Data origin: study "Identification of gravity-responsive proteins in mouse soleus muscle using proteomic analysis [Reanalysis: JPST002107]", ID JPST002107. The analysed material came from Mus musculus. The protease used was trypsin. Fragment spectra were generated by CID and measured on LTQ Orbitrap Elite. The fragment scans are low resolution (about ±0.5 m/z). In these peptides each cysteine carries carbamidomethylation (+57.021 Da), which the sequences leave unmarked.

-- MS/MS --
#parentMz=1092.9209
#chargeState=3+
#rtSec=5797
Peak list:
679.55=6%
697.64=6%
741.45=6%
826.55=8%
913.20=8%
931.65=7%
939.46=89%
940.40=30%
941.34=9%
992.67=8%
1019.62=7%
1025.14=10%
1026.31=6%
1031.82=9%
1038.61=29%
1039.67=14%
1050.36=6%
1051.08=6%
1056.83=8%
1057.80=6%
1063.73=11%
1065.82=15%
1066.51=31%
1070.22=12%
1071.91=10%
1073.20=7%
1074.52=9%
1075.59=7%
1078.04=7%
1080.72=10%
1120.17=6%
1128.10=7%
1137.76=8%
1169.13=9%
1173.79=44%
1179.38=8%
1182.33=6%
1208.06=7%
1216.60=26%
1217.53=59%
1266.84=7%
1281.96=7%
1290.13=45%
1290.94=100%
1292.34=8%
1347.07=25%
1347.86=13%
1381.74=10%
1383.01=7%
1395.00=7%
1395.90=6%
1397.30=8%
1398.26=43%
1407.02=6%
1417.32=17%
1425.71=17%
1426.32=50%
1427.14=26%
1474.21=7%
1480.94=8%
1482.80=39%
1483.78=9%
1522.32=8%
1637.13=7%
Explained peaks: {"y13 2+": 741.45, "y19 2+": 1025.14, "y22 2+ +PAE": 1173.79, "y24 2+ +FS": 1290.94, "y25 2+ +L": 1347.07, "y27 2+ +GT": 1426.32, "y28 2+ +L": 1482.80, "y29 3+ +Q": 1031.82, "b9": 931.65, "b21 2+": 1070.22, "b23 2+ +VV": 1169.13, "b29 2+": 1522.32, "y20-H2O 2+": 1080.72, "y27-H2O 2+": 1417.32, "b7-H2O": 679.55, "y23 2+ or b24 2+": 1217.53}
Best match: ALQLGTLFSPAEALKVGVVDEVVPEDQ[+0.9840]VHSK
Assignment confidence: 25%
Competing matches: ALQLGTLFSPAEALKVGVVDEVVPEDQVHSK picked at isotope +1 - 25%
The extra dalton could be deamidation or an isotope peak.
Measured neutral mass: 3275.741 Da